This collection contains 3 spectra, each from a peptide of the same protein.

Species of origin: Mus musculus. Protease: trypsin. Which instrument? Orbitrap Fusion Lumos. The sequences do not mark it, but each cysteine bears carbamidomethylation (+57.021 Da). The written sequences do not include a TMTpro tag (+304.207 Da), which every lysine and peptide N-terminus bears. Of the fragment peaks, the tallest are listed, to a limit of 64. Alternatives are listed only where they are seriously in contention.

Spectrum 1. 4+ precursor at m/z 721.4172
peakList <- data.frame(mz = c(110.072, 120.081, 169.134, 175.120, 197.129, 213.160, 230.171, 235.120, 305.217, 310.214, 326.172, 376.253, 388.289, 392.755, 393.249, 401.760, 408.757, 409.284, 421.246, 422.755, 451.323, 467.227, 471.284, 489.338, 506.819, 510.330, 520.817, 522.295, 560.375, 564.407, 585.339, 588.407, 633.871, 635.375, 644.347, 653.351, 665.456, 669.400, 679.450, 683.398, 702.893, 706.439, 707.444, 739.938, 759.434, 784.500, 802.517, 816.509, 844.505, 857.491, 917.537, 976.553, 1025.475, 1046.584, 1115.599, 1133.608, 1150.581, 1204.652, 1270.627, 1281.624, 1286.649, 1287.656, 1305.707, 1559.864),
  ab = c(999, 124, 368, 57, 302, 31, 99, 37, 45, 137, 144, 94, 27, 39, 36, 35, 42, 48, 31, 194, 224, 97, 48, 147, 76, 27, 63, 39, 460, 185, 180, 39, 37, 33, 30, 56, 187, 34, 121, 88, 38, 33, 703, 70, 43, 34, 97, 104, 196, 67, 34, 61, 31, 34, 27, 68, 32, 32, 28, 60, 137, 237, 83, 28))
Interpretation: ALAFHPVEPVLVTASEDHTLK, confident, 99%
Fragment matches: 110.07: H immonium | 120.08: F immonium | 169.13: internal PV-CO | 197.13: internal PV | 213.16: internal VL | 235.12: internal HP | 305.22: intact tag | 310.21: internal PVL | 326.17: internal PVE | 376.25: b1+ | 392.76: y4-H2O++ | 393.25: y4-NH3++ | 401.76: y4++ | 409.28: internal PVLV | 422.76: b5++ | 451.32: y1+ | 471.28: b6++ | 489.34: b2+ | 510.33: internal PVLVT | 520.82: b7++ | 522.30: internal PVEPV | 560.38: b3+ | 564.41: y2+ | 585.34: b8++ | 633.87: b9++ | 635.38: internal PVEPVL | 644.35: y9-H2O++ | 653.35: y9++ | 665.46: y3+ | 679.45: a4+ | 683.40: b10++ | 702.89: y10++ | 707.44: b4+ | 739.94: b11++ | 759.43: y11++ | 784.50: y4-H2O+ | 802.52: y4+ | 816.51: a5+ | 844.51: b5+ | 857.49: y13++ | 917.54: y5+ | 1046.58: y6+ | 1115.60: y7-H2O+ | 1133.61: y7+ | 1204.65: y8+ | 1305.71: y9+
Probable co-eluting peptide: LGICLDYER, charge 2, m/z 721.89; its peaks: 175.12: y1+ | 467.23: y3+ | 588.41: b3+ | 976.55: b6+ | 1025.48: y8+

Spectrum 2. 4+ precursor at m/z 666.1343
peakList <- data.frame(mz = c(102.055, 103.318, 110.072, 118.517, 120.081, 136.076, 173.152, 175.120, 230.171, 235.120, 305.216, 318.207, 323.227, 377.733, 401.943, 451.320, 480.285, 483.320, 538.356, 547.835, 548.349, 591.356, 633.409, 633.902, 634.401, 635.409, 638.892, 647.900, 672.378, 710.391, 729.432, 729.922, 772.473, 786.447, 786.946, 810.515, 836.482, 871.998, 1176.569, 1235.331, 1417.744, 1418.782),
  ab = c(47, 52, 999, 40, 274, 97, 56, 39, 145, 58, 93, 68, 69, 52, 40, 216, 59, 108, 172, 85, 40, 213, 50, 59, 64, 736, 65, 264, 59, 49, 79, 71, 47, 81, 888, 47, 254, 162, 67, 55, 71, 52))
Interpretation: KLDESIYDVAFHPSK, confident, 99%
Fragment matches: 102.06: E immonium | 110.07: H immonium | 120.08: F immonium | 136.08: Y immonium | 235.12: internal HP | 305.22: intact tag | 318.21: y3++ | 377.73: y4-H2O++ | 451.32: y1+ | 483.32: b3++ | 538.36: y2+ | 547.84: b4++ | 591.36: b5++ | 635.41: y3+ | 638.89: b6-H2O++ | 647.90: b6++ | 729.43: b7++ | 772.47: y4+ | 786.95: b8++ | 836.48: b9++ | 872.00: b10++

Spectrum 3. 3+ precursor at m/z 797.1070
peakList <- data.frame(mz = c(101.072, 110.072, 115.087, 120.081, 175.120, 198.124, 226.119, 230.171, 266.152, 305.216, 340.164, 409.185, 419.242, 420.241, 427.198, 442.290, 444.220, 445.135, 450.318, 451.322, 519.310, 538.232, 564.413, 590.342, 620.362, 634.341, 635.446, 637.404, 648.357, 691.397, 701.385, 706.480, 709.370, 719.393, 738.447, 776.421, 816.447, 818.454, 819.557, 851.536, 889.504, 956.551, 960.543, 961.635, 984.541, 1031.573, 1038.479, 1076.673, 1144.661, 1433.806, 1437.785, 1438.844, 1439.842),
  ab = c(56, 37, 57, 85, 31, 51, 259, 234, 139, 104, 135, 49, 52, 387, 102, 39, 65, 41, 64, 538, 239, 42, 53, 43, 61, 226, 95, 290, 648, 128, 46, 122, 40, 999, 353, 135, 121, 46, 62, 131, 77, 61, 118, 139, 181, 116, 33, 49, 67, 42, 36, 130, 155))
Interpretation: DVEAPPAPQNSQLTWK, confident, 99%
Fragment matches: 101.07: Q immonium | 198.12: internal PQ-CO | 226.12: internal PQ | 266.15: internal APP | 305.22: intact tag | 340.16: internal PQN | 420.24: b1+ | 427.20: internal PQNS | 451.32: y1+ | 519.31: b2+ | 620.36: a3+ | 637.40: y2+ | 648.36: b3+ | 691.40: a4+ | 701.39: b4-H2O+ | 719.39: b4+ | 738.45: y3+ | 816.45: b5+ | 851.54: y4+ | 984.54: b7+

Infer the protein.
Striatin-3 (Strn3, Q9ERG2).

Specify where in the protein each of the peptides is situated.
DVEAPPAPQNSQLTWK (158-173), ALAFHPVEPVLVTASEDHTLK (484-504), KLDESIYDVAFHPSK (766-780).

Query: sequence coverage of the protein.
Coverage: 52 of 796 residues, 7%.